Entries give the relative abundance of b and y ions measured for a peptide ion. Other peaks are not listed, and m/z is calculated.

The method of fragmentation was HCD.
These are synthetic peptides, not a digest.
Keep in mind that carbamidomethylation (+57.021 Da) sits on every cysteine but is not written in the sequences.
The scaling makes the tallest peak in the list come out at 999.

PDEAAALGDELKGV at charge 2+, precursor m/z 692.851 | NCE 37
118.086=10(y1) 175.108=30(y2) 213.087=999(b2) 303.203=699(y3) 342.130=949(b3) 413.167=609(b4) 416.287=160(y4) 484.204=290(b5)
545.329=60(y5) 555.241=290(b6) 660.356=30(y6) 668.325=60(b7) 717.378=130(y7) 725.346=20(b8) 830.462=90(y8) 840.373=40(b9)
901.499=90(y9) 969.416=30(b10) 972.536=80(y10) 1043.573=40(y11) 1172.616=30(y12) 1287.643=50(y13)

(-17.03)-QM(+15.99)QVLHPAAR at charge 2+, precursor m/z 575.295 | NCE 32
175.119=70(y1) 246.156=30(y2) 259.075=100(b2) 276.156=70(y5(2+)) 317.193=40(y3) 332.698=30(y6(2+)) 382.232=40(y7(2+)) 387.133=390(b3)
414.246=999(y4) 446.262=30(y8(2+)) 486.202=270(b4) 551.305=559(y5) 599.286=40(b5) 664.389=370(y6) 736.345=110(b6) 763.457=80(y7)
891.516=30(y8) 975.472=10(b9)

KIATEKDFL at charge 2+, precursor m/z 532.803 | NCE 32
132.102=140(y1) 242.186=140(b2) 279.170=210(y2) 313.223=88(b3) 467.256=210(b8(2+)) 522.292=140(y4) 543.314=88(b5) 651.335=158(y5)
671.409=105(b6) 752.383=263(y6) 786.436=175(b7) 823.420=999(y7) 936.504=368(y8)

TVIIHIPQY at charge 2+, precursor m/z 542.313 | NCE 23
182.081=320(y1) 201.123=719(b2) 310.140=40(y2) 314.207=130(b3) 387.747=10(b7(2+)) 407.193=360(y3) 427.292=30(b4) 442.255=120(y7(2+))
451.777=230(b8(2+)) 491.790=10(y8(2+)) 520.277=60(y4) 564.350=100(b5) 657.336=100(y5) 677.434=330(b6) 770.420=210(y6) 774.487=50(b7)
883.504=999(y7) 902.546=350(b8) 982.572=20(y8)

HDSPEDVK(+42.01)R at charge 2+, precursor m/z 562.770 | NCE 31
175.119=110(y1) 253.093=889(b2) 340.125=240(b3) 345.224=30(y2) 393.211=30(y6(2+)) 444.293=240(y3) 559.320=70(y4) 566.221=10(b5)
681.247=80(b6) 688.362=40(y5) 780.316=10(b7) 785.415=599(y6) 872.447=999(y7) 950.421=20(b8) 987.474=699(y8)

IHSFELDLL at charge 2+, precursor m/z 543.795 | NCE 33
132.102=370(y1) 245.186=180(y2) 251.150=380(b2) 307.650=40(b5(2+)) 338.182=160(b3) 421.706=30(b7(2+)) 485.251=50(b4) 614.293=410(b5)
727.377=170(b6) 842.404=999(b7) 955.488=120(b8)

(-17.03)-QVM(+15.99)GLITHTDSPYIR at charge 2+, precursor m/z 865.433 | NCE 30
175.119=200(y1) 358.143=240(b3) 415.165=969(b4) 494.746=160(y8(2+)) 528.249=410(b5) 545.270=170(y9(2+)) 548.319=170(y4) 601.812=160(y10(2+))
635.351=549(y5) 641.333=100(b6) 658.354=50(y11(2+)) 686.865=90(y12(2+)) 750.378=200(y6) 760.382=100(y13(2+)) 851.426=539(y7) 879.439=70(b8)
980.487=70(b9) 988.485=579(y8) 1089.532=999(y9) 1095.514=150(b10) 1182.546=50(b11) 1202.616=390(y10) 1372.722=70(y12) 1442.662=50(b13)

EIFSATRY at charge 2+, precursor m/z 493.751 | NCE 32
182.081=140(y1) 243.134=130(b2) 338.182=60(y2) 372.687=40(y6(2+)) 439.230=180(y3) 510.267=410(y4) 597.299=839(y5) 744.367=999(y6)

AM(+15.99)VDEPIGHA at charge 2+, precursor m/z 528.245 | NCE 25
219.080=999(b2) 227.114=50(y2) 284.135=140(y3) 318.148=220(b3) 397.219=20(y4) 419.209=10(y8(2+)) 433.175=100(b4) 483.721=60(b9(2+))
492.726=210(y9(2+)) 494.272=420(y5) 562.218=130(b5) 623.315=160(y6) 738.342=529(y7) 772.355=20(b7) 837.410=929(y8)

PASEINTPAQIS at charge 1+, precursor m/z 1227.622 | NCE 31
106.050=10(y1) 169.097=140(b2) 256.129=170(b3) 347.193=90(y3) 385.172=999(b4) 498.256=679(b5) 515.282=739(y5) 612.299=450(b6)
616.330=200(y6) 713.346=719(b7) 730.373=50(y7) 810.399=80(b8) 843.457=30(y8) 881.436=110(b9) 1009.495=250(b10) 1122.579=170(b11)

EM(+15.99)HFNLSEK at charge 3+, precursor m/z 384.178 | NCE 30
147.113=699(y1) 182.097=30(y3(2+)) 238.639=40(y4(2+)) 276.155=240(y2) 281.110=10(b4(2+)) 338.131=10(b5(2+)) 363.187=999(y3) 414.144=70(b3)
437.725=40(y7(2+)) 476.271=210(y4) 511.242=20(y8(2+)) 561.213=40(b4) 590.314=80(y5) 675.255=50(b5) 737.383=60(y6)

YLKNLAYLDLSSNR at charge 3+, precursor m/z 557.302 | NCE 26
175.119=30(y1) 277.155=120(b2) 288.659=40(y5(2+)) 289.162=40(y2) 346.172=10(y6(2+)) 352.211=60(b6(2+)) 376.194=250(y3) 402.714=50(y7(2+))
433.742=100(b7(2+)) 463.226=959(y4) 484.246=30(y8(2+)) 490.284=30(b8(2+)) 519.293=30(b4) 547.798=160(b9(2+)) 576.310=529(y5) 632.377=90(b5)
647.856=10(b11(2+)) 691.337=999(y6) 697.375=70(y12(2+)) 703.414=380(b6) 804.421=230(y7) 866.477=370(b7) 967.484=100(y8) 979.561=30(b8)
1094.588=130(b9)

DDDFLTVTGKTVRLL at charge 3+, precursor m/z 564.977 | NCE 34
132.102=220(y1) 231.061=809(b2) 245.186=80(y2) 346.088=709(b3) 365.253=40(y6(2+)) 393.763=110(y7(2+)) 401.287=80(y3) 444.287=529(y8(2+))
493.157=50(b4) 493.821=280(y9(2+)) 500.355=90(y4) 544.345=999(y10(2+)) 600.887=969(y11(2+)) 601.403=799(y5) 674.422=460(y12(2+)) 729.498=140(y6)
731.935=400(y13(2+)) 781.415=20(b14(2+)) 786.520=500(y7) 789.448=70(y14(2+)) 887.567=869(y8) 986.636=260(y9) 1087.683=250(y10) 1200.767=30(y11)